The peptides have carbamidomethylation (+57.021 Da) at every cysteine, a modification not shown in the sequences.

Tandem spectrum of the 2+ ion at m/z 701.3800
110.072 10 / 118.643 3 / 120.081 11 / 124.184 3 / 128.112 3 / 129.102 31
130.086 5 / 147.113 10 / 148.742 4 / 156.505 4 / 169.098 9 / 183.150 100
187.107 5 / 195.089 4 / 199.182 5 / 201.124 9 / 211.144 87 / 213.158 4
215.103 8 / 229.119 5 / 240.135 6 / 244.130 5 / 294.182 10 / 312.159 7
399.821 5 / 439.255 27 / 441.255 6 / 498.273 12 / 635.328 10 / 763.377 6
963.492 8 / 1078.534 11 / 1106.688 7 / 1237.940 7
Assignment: PLIDVTQHGFFK
Certainty: firm
PTMs: none
Formula: C67H100N16O17
Precursor error: +0.2 ppm
Backbone bonds with an ion: 8 of 11
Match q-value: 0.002
Termini: one end was not made by the enzyme
Residues whose order the peaks leave open: P1-L2, V5-Q7
Matched peaks:
147.113  y1
294.182  y2
441.255  y3
498.273  y4
635.328  y5
963.492  y8
1078.534  y9
211.144  b2
439.255  b4
129.102  y1-18
130.086  y1-17
183.150  a2
187.107  DV-28 internal
195.089  HG internal
201.124  VT internal
215.103  DV internal
229.119  ID internal
110.072  imm H
120.081  imm F

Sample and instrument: Organism of origin: Arabidopsis thaliana. Anti-FLAG immunoprecipitation from three-day-old seedlings; elution in SDS buffer, Coomassie gel, in-gel DTT reduction, iodoacetamide alkylation, trypsin digestion, acetonitrile peptide extraction; nanoLC-MS/MS on Q Exactive. The sample: material: seedlings, 3 days old; strain: Col-0; genotype: pACTIN2::FLAG-eL18y transgenic; extract: anti-FLAG immunoprecipitate; method: in-gel digest, nanoLC-MS/MS Q Exactive. Cleavage enzyme: trypsin. Method used for fragmentation: HCD.